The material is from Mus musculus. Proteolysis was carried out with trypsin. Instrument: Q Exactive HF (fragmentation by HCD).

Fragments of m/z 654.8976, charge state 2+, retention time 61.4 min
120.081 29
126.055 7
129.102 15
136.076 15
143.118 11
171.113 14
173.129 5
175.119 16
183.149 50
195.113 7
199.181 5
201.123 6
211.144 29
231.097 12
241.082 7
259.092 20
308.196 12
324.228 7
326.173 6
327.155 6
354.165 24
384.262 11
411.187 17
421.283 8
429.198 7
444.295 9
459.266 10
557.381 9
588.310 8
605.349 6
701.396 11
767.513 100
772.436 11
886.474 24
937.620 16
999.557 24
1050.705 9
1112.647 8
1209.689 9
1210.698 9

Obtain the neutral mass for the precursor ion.
That works out to 1307.781 Da: (m/z − 1.00728) × 2.

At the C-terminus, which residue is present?
R (arginine).

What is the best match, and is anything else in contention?
EELGLPILGVLR
Confidence in the match: almost certain, 99%

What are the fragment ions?
y7: 767.513
int LP-28: 183.149
int LP: 211.144
b3-18: 354.165
b2: 259.092
b4-18: 411.187
y1: 175.119
y9: 937.620
int LG: 171.113
a2: 231.097
int LG-28: 143.118
y7^2: 384.262
y10: 1050.705
y4: 444.295
y5: 557.381
b2-18: 241.082
int LPI: 324.228
b4: 429.198